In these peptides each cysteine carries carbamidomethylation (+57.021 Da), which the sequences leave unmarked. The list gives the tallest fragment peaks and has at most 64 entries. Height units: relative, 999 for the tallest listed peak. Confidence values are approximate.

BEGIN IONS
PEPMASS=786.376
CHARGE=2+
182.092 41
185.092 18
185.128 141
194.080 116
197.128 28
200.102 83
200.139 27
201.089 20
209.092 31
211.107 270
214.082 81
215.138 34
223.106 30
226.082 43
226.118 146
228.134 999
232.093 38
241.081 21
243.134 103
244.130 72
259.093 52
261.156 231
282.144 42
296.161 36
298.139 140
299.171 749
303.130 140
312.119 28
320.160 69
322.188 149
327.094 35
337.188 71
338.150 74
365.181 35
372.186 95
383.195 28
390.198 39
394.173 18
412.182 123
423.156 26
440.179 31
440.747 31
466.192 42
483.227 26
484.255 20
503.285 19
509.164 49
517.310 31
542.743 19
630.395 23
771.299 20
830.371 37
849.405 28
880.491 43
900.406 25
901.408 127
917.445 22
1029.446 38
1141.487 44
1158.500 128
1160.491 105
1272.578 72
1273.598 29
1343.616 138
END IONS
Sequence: VQLAMQTYEM(+15.99)VDK
P(correct): 50%
Alternative assignments: VQALMQTYEM(+15.99)VDK [35%]
Observed mass: 1570.737 Da
Assigned peaks for the leading candidate: y(7) at 901.408, y(8) at 1029.446, y(9) at 1160.491, b(2) at 228.134, y(2)-H2O at 244.130, b(2)-NH3 at 211.107, b(8)-H2O at 917.445, a(2) at 200.139

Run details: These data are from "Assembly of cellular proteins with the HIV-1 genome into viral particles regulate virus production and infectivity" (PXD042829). Species: Homo sapiens. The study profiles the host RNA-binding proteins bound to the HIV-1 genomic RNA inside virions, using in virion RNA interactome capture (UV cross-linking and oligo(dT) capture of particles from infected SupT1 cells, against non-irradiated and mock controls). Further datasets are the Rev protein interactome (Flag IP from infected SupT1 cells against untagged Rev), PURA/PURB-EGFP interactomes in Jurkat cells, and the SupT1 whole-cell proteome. Conditions of this sample: strain: SupT1; material: Flag immunoprecipitate from cell lysate. Protease used: trypsin. MS/MS acquired on Q Exactive. Fragments with a clear isotope pattern were recalculated as singly charged ions.